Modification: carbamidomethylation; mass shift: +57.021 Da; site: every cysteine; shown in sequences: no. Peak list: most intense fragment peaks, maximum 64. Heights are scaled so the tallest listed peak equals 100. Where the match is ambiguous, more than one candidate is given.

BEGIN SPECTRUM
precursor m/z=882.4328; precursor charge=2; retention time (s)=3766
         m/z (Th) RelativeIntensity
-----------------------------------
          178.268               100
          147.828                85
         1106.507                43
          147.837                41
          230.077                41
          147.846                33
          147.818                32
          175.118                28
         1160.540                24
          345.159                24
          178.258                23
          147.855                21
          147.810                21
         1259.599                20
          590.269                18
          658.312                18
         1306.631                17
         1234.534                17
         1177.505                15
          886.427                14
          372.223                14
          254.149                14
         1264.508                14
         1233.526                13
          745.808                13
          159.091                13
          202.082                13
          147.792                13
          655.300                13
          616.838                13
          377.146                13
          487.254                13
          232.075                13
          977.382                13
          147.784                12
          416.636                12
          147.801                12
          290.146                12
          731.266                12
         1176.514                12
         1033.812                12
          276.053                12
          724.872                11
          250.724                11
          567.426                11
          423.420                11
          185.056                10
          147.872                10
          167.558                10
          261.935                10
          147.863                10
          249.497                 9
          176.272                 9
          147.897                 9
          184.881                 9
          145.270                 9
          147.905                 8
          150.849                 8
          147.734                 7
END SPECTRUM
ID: ACLISLGYDIGNDPQK [high]
Molecular formula: C76H122N20O26S | Precursor error: -2.8 ppm | Explained intensity: 16% | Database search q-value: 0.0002 | Protein match: Actinin alpha 1 (ACTN1, A0A096NVR2) | Residues: 773-788 | Precursor neutral mass: 1762.851 Da | Residues whose order the peaks leave open: A1-C2, S5-L6, G7-Y8, D9-I10, G11-N12, P14-K16
Annotated peaks: y3 +PQK at 372.223, y4 +D at 487.254, y6 +GN at 658.312, y8 +DI at 886.427, y10 +GY at 1106.507, y12 +SL at 1306.631, b2 +AC at 232.075, b3 +L at 345.159, b12-H2O at 1259.599

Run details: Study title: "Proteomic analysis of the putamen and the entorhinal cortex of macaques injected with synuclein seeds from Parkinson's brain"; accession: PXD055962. The sample: organism: Papio (baboon). The digesting enzyme was trypsin. How were the spectra acquired? On Orbitrap Fusion Lumos, using HCD.